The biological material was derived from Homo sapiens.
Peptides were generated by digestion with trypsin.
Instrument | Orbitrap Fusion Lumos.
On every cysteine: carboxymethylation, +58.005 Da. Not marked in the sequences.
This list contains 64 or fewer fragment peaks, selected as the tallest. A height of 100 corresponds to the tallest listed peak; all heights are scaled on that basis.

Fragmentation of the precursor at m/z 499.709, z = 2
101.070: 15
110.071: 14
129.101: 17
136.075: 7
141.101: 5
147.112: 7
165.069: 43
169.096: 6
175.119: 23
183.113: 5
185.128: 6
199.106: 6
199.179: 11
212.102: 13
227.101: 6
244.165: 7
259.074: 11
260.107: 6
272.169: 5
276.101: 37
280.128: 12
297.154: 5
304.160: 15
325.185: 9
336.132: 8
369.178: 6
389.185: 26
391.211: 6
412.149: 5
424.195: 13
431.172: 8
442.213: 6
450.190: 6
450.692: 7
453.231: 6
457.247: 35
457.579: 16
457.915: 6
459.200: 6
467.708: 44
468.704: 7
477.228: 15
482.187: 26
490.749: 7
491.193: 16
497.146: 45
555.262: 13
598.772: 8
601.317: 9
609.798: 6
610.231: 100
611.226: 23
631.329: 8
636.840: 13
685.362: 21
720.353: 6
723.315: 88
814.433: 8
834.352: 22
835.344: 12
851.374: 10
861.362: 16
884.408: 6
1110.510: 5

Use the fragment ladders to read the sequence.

The precursor m/z of 499.709 at charge 2+ translates to a neutral mass of 997.403 Da.

From a start of water plus a proton (19.018), the y ions read from the C-terminal end:
y1 175.119: +156.101 = R
y2 336.132: +161.013 = C(+58.01)
y3 497.146: +161.014 = C(+58.01)
y4 610.231: +113.085 = L/I
y5 723.315: +113.084 = L/I
y6 851.374: +128.059 = Q
MH+ minus the last y ion: 147.04 = M(+15.99)

b fragments, read from the N-terminus, starting with one proton (1.007):
b2 276.101: +275.094 = maybe M(+15.99) + Q; order not shown
b3 389.185: +113.084 = L/I

The match is M[+15.9949]QIICCR (calculated mass 997.403 Da). The ladders do not distinguish L from I.

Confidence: 99%
Fragment annotation: imm Q 101.07; y(1)+ 175.12; b(2)-CH4SO+ 212.10; b(2)-NH3+ 259.07; b(2)+ 276.10; b(3)-CH4SO+ 325.19; y(2)+ 336.13; b(3)+ 389.19; prec-CH4SO++ 467.71; prec-NH3++ 491.19; y(3)+ 497.15; y(4)+ 610.23; y(5)+ 723.32; y(6)-NH3+ 834.35; y(6)+ 851.37